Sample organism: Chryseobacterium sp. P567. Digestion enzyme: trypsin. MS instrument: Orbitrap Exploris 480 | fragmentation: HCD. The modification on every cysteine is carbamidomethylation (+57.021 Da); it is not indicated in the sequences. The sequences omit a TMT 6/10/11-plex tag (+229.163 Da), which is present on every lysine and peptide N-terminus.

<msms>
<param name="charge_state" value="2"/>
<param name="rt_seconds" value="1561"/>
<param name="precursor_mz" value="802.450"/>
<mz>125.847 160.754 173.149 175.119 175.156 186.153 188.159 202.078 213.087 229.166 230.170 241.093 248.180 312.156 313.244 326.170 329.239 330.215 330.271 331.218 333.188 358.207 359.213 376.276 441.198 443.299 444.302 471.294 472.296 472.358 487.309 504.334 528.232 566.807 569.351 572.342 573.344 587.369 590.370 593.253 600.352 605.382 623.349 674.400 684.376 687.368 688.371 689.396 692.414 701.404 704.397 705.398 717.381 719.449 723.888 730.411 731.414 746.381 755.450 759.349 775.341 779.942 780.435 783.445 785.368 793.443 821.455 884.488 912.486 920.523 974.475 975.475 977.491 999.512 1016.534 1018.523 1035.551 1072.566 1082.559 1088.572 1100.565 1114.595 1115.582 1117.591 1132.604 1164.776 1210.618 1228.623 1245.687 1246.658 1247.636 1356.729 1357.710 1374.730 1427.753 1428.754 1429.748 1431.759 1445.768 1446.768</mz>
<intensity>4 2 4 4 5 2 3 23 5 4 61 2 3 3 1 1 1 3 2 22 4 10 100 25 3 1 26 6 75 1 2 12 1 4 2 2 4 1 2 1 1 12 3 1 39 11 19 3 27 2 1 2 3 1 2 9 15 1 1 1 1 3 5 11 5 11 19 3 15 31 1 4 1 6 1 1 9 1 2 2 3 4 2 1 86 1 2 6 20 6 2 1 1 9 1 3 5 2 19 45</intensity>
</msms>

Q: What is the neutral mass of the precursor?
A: Subtract 1.00728 from the m/z and multiply the result by 2: 1602.885 Da.

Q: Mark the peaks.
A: y1 +K = 376.276, y2 +Q = 504.334, y3 +T = 605.382, y4 +S = 692.414, y5 +E = 821.455, y6 +V = 920.523, y7 +D = 1035.551, y8 +P = 1132.604, y8++ = 566.807, y9 +L = 1245.687, y9++ = 623.349, b1 +E = 359.213, b2 +L = 472.296, b3 +P = 569.351, b4 +D = 684.376, b5 +V = 783.445, b6 +E = 912.486, b7 +S = 999.512, b8 +T = 1100.565, b9 +Q = 1228.623, y2-NH3 = 487.309, y3-H2O = 587.369, y4-H2O = 674.400, y7-NH3 = 1018.523, y8-H2O = 1114.595, y8-NH3 = 1115.582, b8-H2O = 1082.559, b9-H2O = 1210.618, a1 = 331.218, a2 = 444.302, a5 = 755.450, a6 = 884.488, a8 = 1072.566, parent-H2O++ = 793.443, int(PD) = 213.087, int(PDV) = 312.156, int(LPD) = 326.170, int(PDVE) = 441.198, int(PDVES) = 528.232, intact tag = 230.170

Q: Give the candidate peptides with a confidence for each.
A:
1) ELPDVESTQK, 0.99

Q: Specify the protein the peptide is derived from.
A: ABC transporter permease (EU348_04145, A0A411DJ65, Chryseobacterium indologenes), residues 93 to 102.

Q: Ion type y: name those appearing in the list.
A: y1, y2, y3, y4, y5, y6, y7, y8 and y9.